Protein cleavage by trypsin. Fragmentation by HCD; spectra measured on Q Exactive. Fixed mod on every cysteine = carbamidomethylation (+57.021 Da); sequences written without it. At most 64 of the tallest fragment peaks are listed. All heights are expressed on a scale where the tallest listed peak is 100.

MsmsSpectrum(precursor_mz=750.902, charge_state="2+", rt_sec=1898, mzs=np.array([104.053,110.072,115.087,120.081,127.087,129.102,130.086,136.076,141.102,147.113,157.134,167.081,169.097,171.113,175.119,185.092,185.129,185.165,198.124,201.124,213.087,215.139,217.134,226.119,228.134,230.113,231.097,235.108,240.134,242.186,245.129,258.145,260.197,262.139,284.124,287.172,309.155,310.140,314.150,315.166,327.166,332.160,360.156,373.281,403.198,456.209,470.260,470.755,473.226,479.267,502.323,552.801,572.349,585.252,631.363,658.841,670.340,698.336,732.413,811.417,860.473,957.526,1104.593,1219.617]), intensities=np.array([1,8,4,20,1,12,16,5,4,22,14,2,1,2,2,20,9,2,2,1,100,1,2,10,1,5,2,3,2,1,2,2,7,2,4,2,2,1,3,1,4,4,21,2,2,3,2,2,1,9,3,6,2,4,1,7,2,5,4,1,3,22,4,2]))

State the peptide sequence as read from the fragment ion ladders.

The neutral mass is 1499.789 Da for the 2+ precursor at m/z 750.902.

y series read C-terminus first; origin at water plus a proton (19.018):
y1 147.113: +128.095 = K
y2 260.197: +113.084 = L/I
y3 373.281: +113.084 = L/I
y4 502.323: +129.042 = E
y5 631.363: +129.040 = E
y6 732.413: +101.050 = T
y7 860.473: +128.060 = Q
y8 957.526: +97.053 = P
y9 1104.593: +147.067 = F
y10 1219.617: +115.024 = D
From the last y ion to the intact peptide (MH+): 281.18 = a gap (residues unknown)

What the steps support is (281.18 Da)DFPQTEELLK; they leave the rest open. Leu and Ile weigh the same, so both are written L.

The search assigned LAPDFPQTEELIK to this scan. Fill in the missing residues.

The gap of 281.18 is LAP, calculated 281.174.
The whole peptide comes to 1499.787 Da, against 1499.789 measured.

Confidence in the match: firm, 99%
Interpreted peaks:
957.53,y8
147.11,y1
360.16,int PDF
120.08,Imm-F
130.09,y1-NH3
157.13,a2
129.10,y1-H2O
479.27,y8²⁺
185.13,b2
260.20,y2
658.84,y11²⁺
552.80,y9²⁺
698.34,int PQTEEL
585.25,int PQTEE
327.17,int PQT
284.12,int APD
1104.59,y9
732.41,y6
456.21,int PQTE
502.32,y4
860.47,y7
309.16,int PQT-H2O
373.28,y3
1219.62,y10
470.26,y8-H2O²⁺
470.76,y8-NH3²⁺
473.23,int TEEL
242.19,y2-H2O
631.36,y5